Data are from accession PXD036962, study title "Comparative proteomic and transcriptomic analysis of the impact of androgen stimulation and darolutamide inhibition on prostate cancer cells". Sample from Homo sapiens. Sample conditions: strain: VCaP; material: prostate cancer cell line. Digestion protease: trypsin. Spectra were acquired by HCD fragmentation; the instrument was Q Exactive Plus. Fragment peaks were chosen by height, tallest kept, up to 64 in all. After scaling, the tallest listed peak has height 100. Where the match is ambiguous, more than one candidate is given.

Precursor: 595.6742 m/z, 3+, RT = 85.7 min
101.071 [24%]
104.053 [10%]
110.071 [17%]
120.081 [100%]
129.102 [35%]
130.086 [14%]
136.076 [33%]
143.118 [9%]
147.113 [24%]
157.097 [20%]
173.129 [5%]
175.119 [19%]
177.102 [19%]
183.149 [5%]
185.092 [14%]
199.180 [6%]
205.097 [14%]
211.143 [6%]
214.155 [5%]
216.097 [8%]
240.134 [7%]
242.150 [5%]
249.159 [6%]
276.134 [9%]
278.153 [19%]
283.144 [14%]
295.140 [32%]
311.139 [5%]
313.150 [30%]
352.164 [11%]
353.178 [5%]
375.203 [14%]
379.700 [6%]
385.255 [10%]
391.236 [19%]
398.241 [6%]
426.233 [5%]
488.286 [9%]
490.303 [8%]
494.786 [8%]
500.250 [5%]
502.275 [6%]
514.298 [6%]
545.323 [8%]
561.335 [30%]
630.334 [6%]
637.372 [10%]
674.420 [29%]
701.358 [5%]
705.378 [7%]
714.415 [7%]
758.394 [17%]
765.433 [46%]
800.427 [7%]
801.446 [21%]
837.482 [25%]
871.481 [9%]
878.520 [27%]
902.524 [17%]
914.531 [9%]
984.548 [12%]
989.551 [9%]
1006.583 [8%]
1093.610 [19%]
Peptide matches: {"RPTFQQLLSSIEPLR": "confident, 99%"}
PTMs: none
Formula: C80H133N23O23
Intensity explained: 25%
Bonds covered: 9 of 14
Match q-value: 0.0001
Protein's organism: Homo sapiens
Assigned peaks:
101.071 [24%] [imm Q]
104.053 [10%] [unknown]
110.071 [17%] [unknown]
120.081 [100%] [imm F]
129.102 [35%] [unknown]
130.086 [14%] [unknown]
136.076 [33%] [unknown]
143.118 [9%] [unknown]
147.113 [24%] [unknown]
157.097 [20%] [unknown]
173.129 [5%] [unknown]
175.119 [19%] [y1]
177.102 [19%] [unknown]
183.149 [5%] [unknown]
185.092 [14%] [unknown]
199.180 [6%] [unknown]
205.097 [14%] [unknown]
211.143 [6%] [unknown]
214.155 [5%] [unknown]
216.097 [8%] [unknown]
240.134 [7%] [unknown]
242.150 [5%] [unknown]
249.159 [6%] [unknown]
276.134 [9%] [unknown]
278.153 [19%] [unknown]
283.144 [14%] [unknown]
295.140 [32%] [unknown]
311.139 [5%] [unknown]
313.150 [30%] [unknown]
352.164 [11%] [unknown]
353.178 [5%] [unknown]
375.203 [14%] [unknown]
379.700 [6%] [b6 2+]
385.255 [10%] [y3]
391.236 [19%] [unknown]
398.241 [6%] [unknown]
426.233 [5%] [unknown]
488.286 [9%] [unknown]
490.303 [8%] [unknown]
494.786 [8%] [unknown]
500.250 [5%] [unknown]
502.275 [6%] [b4]
514.298 [6%] [y4]
545.323 [8%] [unknown]
561.335 [30%] [unknown]
630.334 [6%] [b5]
637.372 [10%] [unknown]
674.420 [29%] [unknown]
701.358 [5%] [unknown]
705.378 [7%] [unknown]
714.415 [7%] [y6]
758.394 [17%] [b6]
765.433 [46%] [unknown]
800.427 [7%] [unknown]
801.446 [21%] [y7]
837.482 [25%] [unknown]
871.481 [9%] [b7]
878.520 [27%] [unknown]
902.524 [17%] [unknown]
914.531 [9%] [y8]
984.548 [12%] [unknown]
989.551 [9%] [unknown]
1006.583 [8%] [unknown]
1093.610 [19%] [unknown]